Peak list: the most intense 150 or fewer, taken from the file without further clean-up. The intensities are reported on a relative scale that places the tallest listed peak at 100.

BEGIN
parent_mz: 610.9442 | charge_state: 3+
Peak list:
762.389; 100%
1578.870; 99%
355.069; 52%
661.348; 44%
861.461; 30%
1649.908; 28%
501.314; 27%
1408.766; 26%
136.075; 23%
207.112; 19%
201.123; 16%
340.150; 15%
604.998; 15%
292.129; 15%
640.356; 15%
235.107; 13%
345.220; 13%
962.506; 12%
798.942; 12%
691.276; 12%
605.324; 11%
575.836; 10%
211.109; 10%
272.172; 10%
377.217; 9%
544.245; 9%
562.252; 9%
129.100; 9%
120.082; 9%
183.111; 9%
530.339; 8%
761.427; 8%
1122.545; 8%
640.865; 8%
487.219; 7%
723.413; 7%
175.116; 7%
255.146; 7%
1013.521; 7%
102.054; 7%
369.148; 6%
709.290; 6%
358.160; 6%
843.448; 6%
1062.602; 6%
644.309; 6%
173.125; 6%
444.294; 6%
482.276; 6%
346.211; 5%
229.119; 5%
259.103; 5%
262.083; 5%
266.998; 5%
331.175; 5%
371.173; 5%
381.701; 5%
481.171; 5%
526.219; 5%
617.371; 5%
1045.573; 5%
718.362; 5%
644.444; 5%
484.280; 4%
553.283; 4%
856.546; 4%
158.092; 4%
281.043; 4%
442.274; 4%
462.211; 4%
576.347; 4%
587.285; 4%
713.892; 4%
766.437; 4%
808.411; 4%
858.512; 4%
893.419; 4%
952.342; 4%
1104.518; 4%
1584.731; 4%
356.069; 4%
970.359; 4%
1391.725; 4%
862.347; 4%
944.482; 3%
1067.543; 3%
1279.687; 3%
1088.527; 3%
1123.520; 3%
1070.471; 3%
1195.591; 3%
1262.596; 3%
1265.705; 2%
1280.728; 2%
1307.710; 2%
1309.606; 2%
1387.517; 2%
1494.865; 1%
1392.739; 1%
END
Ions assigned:
mz,ion
102.054,a1
120.082,immonium F
158.092,y1-NH3
175.116,y1
201.123,a2
211.109,b2-H2O
229.119,b2
262.083,internal C[+57.0215]T
331.175,y6++
340.150,b3-H2O
345.220,y3
358.160,b3
381.701,y7++
444.294,y4
484.280,y5-NH3
487.219,b4-H2O
501.314,y5
544.245,b5-H2O
562.252,b5
644.309,y6-NH3
661.348,y6
691.276,b6-H2O
709.290,b6
762.389,y7
843.448,y8-H2O
861.461,y8
944.482,y9-H2O
952.342,b8-H2O
962.506,y9
970.359,b8
1104.518,y10-H2O
1122.545,y10
1262.596,y12-CH4SO
1387.517,b12
Best match: EVEFGM[+15.9949]C[+57.0215]TVTC[+57.0215]GVGIR
Estimated probability: 99%
PTMs: oxidation on M6, carbamidomethylation on C7 and carbamidomethylation on C11
Chemical formula: C75H123N21O26S3
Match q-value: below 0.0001
Organism: Sus scrofa
Order not shown by the fragments: E1-V2, F4-G5, G14-I15

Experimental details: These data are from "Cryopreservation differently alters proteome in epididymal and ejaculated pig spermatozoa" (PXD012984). The sample is from Sus scrofa domesticus. Sperm pellets extracted in urea/thiourea/CHAPS buffer, cleaned by 1D SDS-PAGE, in-gel trypsin digestion; nanoLC C18 180 min gradient on TripleTOF 5600, data-dependent acquisition for the spectral library and SWATH for quantification. The sample: material: spermatozoa. Digest: trypsin. Instrument of acquisition: TripleTOF 5600.